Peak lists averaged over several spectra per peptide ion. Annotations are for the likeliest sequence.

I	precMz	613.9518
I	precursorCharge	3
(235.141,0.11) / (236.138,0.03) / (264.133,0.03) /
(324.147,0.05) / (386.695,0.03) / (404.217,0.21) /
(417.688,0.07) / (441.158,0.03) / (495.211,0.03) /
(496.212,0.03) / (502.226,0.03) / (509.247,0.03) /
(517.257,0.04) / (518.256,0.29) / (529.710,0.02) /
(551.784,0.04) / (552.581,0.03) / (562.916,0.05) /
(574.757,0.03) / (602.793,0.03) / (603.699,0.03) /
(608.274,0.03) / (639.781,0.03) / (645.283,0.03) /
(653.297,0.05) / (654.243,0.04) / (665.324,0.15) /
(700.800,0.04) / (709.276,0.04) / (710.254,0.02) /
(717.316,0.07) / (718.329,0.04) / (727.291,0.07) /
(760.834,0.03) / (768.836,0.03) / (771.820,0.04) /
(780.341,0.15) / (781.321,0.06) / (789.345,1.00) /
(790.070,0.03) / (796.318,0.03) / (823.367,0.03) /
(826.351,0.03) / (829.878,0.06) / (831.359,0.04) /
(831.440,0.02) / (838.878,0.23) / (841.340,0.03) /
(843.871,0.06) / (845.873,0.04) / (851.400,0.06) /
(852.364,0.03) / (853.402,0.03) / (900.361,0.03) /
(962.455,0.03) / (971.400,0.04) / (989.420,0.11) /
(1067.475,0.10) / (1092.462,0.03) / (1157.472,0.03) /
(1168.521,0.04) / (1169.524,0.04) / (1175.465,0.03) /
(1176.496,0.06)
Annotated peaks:
a2+: 235.14
y4+: 404.22
y7-NH3++: 417.69
b9++: 495.21
y5+: 518.26
precursor-NH3+++: 608.27
y11++: 653.30
y6+: 665.32
y12++: 717.32
y13++: 760.83
y14-H2O++: 780.34
y14++: 789.35
b14-NH3++: 796.32
y15-H2O++: 829.88
y15++: 838.88
y7+: 851.40
b9-H2O+: 971.40
b9+: 989.42
y9+: 1067.48
b10-H2O+: 1157.47
y10+: 1168.52
y10+ isotope: 1169.52
Possible peptides:
* YVGSQHTSEWFNTAGR | high
Modified residues: none
Formula: C81H114N24O26
Calculated mass: 1838.8336 Da
Explained intensity: 66%
Bonds covered: 11 of 15

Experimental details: Source species: Zea mays. Fragment ions were generated by CID.